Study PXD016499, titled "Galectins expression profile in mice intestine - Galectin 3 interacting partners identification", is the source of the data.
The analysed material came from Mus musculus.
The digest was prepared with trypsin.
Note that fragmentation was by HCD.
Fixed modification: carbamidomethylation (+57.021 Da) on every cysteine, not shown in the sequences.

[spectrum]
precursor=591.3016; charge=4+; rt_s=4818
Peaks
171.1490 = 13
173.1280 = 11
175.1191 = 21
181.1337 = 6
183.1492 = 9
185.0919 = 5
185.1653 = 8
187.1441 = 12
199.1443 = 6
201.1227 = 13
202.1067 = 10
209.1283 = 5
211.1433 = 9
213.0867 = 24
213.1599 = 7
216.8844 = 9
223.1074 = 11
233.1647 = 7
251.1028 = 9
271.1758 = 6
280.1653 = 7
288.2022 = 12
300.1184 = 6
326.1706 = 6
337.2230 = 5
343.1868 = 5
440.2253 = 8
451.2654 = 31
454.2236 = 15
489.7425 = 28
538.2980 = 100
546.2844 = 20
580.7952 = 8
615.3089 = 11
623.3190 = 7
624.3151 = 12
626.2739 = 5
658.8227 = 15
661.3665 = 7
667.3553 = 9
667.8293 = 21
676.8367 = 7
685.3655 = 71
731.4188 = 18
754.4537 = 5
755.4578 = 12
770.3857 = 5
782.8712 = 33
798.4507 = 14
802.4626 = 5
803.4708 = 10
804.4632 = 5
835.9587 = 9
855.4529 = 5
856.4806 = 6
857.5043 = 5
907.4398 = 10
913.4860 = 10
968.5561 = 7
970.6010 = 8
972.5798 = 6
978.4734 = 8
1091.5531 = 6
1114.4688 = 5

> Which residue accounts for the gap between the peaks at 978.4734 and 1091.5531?
Difference 113.0797, in line with leucine or isoleucine (L/I) (residue mass 113.0841).

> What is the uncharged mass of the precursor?
2361.177 Da, from (m/z − 1.00728) × 4.

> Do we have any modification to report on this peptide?
Nope.

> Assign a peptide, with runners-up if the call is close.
{"SLLHGDFHALSSSPDLFSYIR": "very strong, 99%"}

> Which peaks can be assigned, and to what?
a2	173.1280
y1	175.1191
internal SP	185.0919
b2	201.1227
internal PD	213.0867
internal SY-CO	223.1074
internal SY	251.1028
y2-NH3	271.1758
y2	288.2022
internal SPD	300.1184
internal PDL	326.1706
y5++	343.1868
b4	451.2654
b8++	454.2236
b9++	489.7425
y4	538.2980
b10++	546.2844
b11-H2O++	580.7952
b6	623.3190
b12-H2O++	624.3151
y5-H2O	667.3553
b13-H2O++	667.8293
b13++	676.8367
y5	685.3655
b7	770.3857
b15++	782.8712
y6	798.4507
b8	907.4398
b9	978.4734
b10	1091.5531

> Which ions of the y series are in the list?
y1, y2, y4, y5 and y6.

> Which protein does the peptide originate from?
Amino acid transporter heavy chain SLC3A2 (Slc3a2, P10852), residues 428 to 448.